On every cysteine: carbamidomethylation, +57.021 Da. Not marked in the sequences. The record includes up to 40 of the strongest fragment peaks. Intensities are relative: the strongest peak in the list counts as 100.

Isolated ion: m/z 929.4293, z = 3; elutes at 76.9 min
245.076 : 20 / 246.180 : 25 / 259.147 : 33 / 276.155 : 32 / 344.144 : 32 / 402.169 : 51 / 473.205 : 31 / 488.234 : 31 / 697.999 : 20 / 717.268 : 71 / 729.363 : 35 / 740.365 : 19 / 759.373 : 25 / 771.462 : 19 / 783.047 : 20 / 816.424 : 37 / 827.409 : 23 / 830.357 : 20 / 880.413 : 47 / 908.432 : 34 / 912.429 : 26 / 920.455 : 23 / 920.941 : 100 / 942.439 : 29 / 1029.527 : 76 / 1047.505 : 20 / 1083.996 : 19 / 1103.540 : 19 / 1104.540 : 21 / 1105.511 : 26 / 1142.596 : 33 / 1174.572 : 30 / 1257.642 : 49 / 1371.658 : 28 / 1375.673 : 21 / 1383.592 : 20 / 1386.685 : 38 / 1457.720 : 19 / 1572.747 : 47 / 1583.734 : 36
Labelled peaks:
mz,ion
246.18,y2 +VK
880.41,y8
1084.00,y19 2+
245.08,b2 +ED
344.14,b3 +V
816.42,y8-CH4SO
Putative peptide: EDVLYHFNLSTSTHDFPAM(+15.99)FGDVK, possible

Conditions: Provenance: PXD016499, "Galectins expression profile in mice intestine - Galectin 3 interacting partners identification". Sample source (organism): Mus musculus. Conditions of this sample: strain: C57BL/6; material: jejunum enterocytes. The peptides result from digestion with trypsin. Fragmentation = HCD.